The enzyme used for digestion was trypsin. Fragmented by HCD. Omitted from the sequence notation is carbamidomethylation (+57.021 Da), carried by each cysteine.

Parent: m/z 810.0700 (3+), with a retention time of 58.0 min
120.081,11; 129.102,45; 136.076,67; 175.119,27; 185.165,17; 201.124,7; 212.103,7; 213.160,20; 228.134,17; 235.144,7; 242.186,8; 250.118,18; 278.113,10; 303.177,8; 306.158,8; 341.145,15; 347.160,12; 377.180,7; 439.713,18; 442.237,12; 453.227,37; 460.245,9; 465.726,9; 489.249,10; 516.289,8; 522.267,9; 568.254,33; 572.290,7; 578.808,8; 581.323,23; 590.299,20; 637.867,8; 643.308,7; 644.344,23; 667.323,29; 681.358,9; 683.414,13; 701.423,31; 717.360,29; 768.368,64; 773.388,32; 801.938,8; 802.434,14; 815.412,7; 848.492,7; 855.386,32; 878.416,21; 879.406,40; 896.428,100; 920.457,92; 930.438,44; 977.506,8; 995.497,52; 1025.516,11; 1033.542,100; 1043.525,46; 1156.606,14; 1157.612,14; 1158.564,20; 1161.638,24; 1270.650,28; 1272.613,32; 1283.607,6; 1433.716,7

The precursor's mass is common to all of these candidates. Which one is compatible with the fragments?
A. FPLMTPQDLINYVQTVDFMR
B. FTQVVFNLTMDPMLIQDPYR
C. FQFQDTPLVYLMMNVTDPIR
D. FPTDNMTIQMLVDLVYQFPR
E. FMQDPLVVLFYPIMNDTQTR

Candidate A. Counting the matched b and y ions gives 18 for A, 2 for B, 1 for C, 1 for D and 1 for E.

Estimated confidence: 98%
Fragment matches:
m/z 120.081: immonium F
m/z 136.076: immonium Y
m/z 175.119: y1
m/z 201.124: int. TV
m/z 228.134: int. IN
m/z 250.118: int. NY-28
m/z 278.113: int. NY
m/z 306.158: y2
m/z 341.145: int. PQD
m/z 377.180: int. NYV
m/z 439.713: y7-18^2+
m/z 453.227: y3
m/z 489.249: b4
m/z 568.254: y4
m/z 572.290: b5-18
m/z 590.299: b5
m/z 667.323: y5
m/z 681.358: int. PQDLIN
m/z 768.368: y6
m/z 815.412: b7
m/z 878.416: y7-18
m/z 879.406: y7-17
m/z 896.428: y7
m/z 930.438: b8
m/z 995.497: y8
m/z 1025.516: b9-18
m/z 1043.525: b9
m/z 1156.606: b10
m/z 1157.612: b10 M+1
m/z 1158.564: y9
m/z 1270.650: b11
m/z 1272.613: y10
m/z 1433.716: b12